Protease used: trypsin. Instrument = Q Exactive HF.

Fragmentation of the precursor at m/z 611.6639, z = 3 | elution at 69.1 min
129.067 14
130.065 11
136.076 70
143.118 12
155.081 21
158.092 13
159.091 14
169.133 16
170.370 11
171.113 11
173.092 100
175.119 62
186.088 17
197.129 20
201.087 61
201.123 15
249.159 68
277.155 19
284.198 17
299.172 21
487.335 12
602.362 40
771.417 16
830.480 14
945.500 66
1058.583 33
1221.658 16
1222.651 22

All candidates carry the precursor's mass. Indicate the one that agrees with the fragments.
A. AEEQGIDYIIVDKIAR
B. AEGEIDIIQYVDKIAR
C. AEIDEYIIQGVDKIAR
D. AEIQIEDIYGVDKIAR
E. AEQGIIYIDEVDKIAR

Best fit: E

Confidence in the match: secure
Interpreted peaks:
mz,ion
136.076,imm. Y
143.118,GI-CO internal
158.092,y1-NH3
171.113,GI internal
173.092,a2
175.119,y1
186.088,QG internal
201.087,b2
249.159,IY-CO internal
277.155,IY internal
284.198,GII internal
299.172,QGI internal
487.335,y4
602.362,y5
830.480,y7
945.500,y8
1058.583,y9
1221.658,y10
1222.651,y10+i